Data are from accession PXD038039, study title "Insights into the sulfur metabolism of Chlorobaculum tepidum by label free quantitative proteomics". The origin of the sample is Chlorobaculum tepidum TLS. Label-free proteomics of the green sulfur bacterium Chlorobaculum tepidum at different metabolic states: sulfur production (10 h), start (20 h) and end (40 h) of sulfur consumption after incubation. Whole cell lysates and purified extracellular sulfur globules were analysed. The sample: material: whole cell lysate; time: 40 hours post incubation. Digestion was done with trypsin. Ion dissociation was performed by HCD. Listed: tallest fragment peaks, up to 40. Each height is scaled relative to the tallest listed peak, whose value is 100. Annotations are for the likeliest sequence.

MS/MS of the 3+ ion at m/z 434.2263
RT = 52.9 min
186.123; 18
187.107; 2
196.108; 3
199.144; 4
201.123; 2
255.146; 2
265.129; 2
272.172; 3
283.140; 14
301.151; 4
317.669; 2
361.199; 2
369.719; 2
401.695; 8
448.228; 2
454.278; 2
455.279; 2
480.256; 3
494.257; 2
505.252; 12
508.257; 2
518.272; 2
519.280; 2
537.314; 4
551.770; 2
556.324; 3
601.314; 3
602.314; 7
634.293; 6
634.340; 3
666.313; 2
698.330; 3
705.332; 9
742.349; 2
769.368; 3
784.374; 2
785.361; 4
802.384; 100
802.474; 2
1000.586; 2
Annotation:
361.199	y2
448.228	y3
505.252	y4
634.293	y5
705.332	y6
802.384	y7
401.695	y7 2+
494.257	y9 2+
551.770	y10 2+
199.144	b2
784.374	y7-H2O
785.361	y7-NH3
186.123	internal-GK
301.151	internal-DGK
Best match: VVDGKPAEGSWR
Est. probability: 0.99
Not ruled out: none close
Modified residues: none; Molecular formula: C57H89N17O18; Theoretical neutral mass: 1299.6571 Da; Share of listed intensity explained: 69%; Backbone bonds with an ion: 8 of 11; Protein's organism: Chlorobaculum tepidum; Observed mass: 1299.657 Da; Stretches of unproven order: G4-K5, W11-R12